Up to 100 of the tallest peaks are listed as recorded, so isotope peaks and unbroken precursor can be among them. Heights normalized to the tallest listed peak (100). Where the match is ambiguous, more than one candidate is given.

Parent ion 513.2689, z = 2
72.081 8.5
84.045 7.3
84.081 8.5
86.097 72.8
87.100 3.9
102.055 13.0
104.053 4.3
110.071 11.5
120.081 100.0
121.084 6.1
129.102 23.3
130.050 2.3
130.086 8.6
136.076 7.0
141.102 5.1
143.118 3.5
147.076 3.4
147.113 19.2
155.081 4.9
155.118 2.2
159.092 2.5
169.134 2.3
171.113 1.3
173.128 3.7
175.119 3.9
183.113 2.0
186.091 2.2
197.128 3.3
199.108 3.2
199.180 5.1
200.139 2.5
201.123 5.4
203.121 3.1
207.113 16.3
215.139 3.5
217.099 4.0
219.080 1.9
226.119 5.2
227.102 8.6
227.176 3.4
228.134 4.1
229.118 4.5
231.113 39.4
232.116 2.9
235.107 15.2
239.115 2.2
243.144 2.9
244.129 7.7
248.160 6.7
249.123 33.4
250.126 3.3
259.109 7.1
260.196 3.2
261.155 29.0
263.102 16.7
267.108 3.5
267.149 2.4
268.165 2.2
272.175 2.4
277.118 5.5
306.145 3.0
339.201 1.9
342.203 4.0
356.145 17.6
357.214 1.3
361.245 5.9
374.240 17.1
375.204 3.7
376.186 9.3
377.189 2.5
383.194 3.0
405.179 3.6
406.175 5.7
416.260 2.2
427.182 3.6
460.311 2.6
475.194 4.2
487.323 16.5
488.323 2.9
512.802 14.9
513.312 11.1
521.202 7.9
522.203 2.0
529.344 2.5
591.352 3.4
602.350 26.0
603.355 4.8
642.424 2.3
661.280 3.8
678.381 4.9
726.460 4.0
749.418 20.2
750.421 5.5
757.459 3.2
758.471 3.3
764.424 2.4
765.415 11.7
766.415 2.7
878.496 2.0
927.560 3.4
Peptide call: EFFDLLNK - confident
Modified residues: none
Elemental formula: C49H72N10O14
Calculated monoisotopic mass: 1024.5229 Da
Matched intensity: 63%
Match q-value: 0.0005
Protein: 5'-nucleotidase (PSYICH_LOCUS7246, A0A9P0CWP1)
Position in protein: 167-174
Precursor neutral mass: 1024.523 Da
Assigned peaks: 120.08 [immonium F], 86.10 [immonium L/I], 249.12 [a2], 261.16 [y2], 602.35 [y5], 129.10 [y1-H2O], 749.42 [y6], 147.11 [y1], 374.24 [y3], 263.10 [int FD], 487.32 [y4], 235.11 [int FD-CO], 102.06 [a1], 376.19 [int FDL], 130.09 [y1-NH3], 84.08 [immonium K-NH3], 521.20 [b4-H2O], 244.13 [y2-NH3], 84.05 [immonium E-H2O], 259.11 [b2-H2O], 121.08 [immonium F M+1], 406.18 [b3-H2O], 277.12 [b2], 750.42 [y6 M+1], 201.12 [int DL-CO], 199.18 [int LL-CO], 603.36 [y5 M+1], 229.12 [int DL], 228.13 [int LN], 342.20 [int DLL], 87.10 [immonium L/I M+1], 227.18 [int LL], 250.13 [a2 M+1], 243.14 [y2-H2O], 488.32 [y4 M+1], 200.14 [int LN-CO], 377.19 [int FDL M+1], 522.20 [b4-H2O M+1], 357.21 [y3-NH3]

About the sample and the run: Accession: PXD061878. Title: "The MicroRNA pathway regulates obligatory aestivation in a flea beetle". The sample is from Psylliodes chrysocephalus. The proteins were cleaved with trypsin. Instrument: Q Exactive, HCD.